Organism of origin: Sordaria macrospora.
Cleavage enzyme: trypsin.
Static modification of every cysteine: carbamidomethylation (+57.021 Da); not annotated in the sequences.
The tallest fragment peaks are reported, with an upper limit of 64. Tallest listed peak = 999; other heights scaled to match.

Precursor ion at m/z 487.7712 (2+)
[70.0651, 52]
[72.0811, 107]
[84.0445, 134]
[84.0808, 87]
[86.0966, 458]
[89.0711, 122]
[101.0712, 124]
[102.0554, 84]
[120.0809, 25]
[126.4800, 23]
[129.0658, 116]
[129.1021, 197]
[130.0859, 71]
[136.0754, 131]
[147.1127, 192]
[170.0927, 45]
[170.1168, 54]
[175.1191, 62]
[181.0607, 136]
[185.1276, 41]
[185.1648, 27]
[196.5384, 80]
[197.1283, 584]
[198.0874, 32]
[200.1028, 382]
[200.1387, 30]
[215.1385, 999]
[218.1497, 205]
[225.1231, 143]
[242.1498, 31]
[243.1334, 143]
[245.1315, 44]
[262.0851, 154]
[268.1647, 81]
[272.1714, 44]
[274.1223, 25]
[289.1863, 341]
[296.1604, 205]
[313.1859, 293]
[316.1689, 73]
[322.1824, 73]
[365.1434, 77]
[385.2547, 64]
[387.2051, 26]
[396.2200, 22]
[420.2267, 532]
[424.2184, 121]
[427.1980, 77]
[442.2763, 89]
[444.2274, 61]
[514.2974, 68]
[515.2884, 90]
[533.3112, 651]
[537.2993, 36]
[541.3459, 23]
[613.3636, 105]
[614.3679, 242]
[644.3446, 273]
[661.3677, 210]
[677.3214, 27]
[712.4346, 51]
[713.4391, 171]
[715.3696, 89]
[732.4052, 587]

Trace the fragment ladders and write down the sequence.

Charge 2+ and m/z 487.7712 put the neutral mass of the precursor at 973.528 Da.

Starting from water plus a proton (19.018), the y series reads from the C-terminus:
y1 147.1127: +128.0949 = K
y2 218.1497: +71.0370 = A
y3 289.1863: +71.0366 = A
y4 420.2267: +131.0404 = M
y5 533.3112: +113.0845 = L/I
y6 661.3677: +128.0565 = Q
y7 732.4052: +71.0375 = A
MH+ exceeds the last y ion by 242.13, corresponding to tentatively E + L/I, or K + N, order unknown

Result: {242.13}AQLMAAK, incomplete where a mass is shown. Any L could be I.

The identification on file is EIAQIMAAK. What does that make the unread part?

242.13 Da is EI, whose residues add up to 242.127.
Its calculated mass is 973.527 Da, and the precursor gives 973.528.

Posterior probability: 0.99
Fragment annotation:
84.04,E-H2O immonium
84.08,K-NH3 immonium
86.10,L/I immonium
101.07,Q immonium
102.06,a1
129.10,y1-H2O
130.09,y1-NH3
147.11,y1
185.13,internal-IA
200.10,internal-AQ
200.14,y2-H2O
215.14,a2
218.15,y2
225.12,b2-H2O
242.15,internal-QI
243.13,b2
245.13,internal-IM
274.12,internal-MAA
289.19,y3
296.16,b3-H2O
313.19,internal-IAQ
316.17,internal-IMA
387.21,internal-IMAA
420.23,y4
424.22,b4-H2O
444.23,internal-AQIM
533.31,y5
537.30,b5-H2O
644.34,y6-NH3
661.37,y6
732.41,y7